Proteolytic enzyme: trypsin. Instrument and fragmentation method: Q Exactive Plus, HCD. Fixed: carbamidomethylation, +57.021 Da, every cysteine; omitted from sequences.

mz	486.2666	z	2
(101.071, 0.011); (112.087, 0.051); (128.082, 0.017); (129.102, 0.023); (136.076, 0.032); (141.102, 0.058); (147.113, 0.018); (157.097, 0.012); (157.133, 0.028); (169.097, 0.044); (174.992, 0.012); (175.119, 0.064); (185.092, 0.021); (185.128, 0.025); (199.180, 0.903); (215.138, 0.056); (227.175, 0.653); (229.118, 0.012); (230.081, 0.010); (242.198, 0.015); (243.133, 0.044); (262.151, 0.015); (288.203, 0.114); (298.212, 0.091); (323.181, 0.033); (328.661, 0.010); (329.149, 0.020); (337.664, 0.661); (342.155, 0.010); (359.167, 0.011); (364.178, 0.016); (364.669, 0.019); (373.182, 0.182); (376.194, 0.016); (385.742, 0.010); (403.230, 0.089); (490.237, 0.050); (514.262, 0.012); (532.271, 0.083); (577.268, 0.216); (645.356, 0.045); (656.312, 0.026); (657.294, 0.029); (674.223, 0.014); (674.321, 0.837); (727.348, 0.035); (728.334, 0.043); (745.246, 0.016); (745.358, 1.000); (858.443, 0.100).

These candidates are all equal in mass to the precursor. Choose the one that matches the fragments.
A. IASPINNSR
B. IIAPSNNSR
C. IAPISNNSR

B: IIAPSNNSR. How many b and y ions does each candidate match? 6 for A, 12 for B and 7 for C.

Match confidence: near certain
Peak assignments: 112.087 = imm(R-17), 141.102 = int AP-28, 157.097 = int PS-28, 157.133 = int IA-28, 169.097 = int AP, 175.119 = y1, 185.092 = int PS, 185.128 = int IA, 199.180 = a2, 227.175 = b2, 262.151 = y2, 298.212 = b3, 328.661 = y6-18^2+, 329.149 = y6-17^2+, 337.664 = y6^2+, 359.167 = y3-17, 364.178 = y7-18^2+, 364.669 = y7-17^2+, 373.182 = y7^2+, 376.194 = y3, 490.237 = y4, 577.268 = y5, 656.312 = y6-18, 657.294 = y6-17, 674.321 = y6, 727.348 = y7-18, 728.334 = y7-17, 745.358 = y7, 858.443 = y8